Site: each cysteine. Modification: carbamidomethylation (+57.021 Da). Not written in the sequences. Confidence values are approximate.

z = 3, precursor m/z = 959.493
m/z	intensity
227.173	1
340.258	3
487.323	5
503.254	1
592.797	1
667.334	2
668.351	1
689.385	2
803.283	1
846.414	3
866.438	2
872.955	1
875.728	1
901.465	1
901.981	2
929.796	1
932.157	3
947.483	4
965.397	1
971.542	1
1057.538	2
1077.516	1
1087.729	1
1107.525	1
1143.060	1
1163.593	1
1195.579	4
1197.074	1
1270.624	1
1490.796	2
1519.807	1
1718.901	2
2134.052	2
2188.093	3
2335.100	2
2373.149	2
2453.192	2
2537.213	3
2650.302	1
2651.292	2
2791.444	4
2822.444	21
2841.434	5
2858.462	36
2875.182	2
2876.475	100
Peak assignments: none made
Candidate: no peptide assigned
Measured neutral mass: 2875.457 Da

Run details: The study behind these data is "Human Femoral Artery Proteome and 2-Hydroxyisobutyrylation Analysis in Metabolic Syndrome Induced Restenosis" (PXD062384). Species of origin: Homo sapiens. Digestion enzyme: trypsin. Instrument: timsTOF Pro. Fragments with a clear isotope pattern were recalculated as singly charged ions.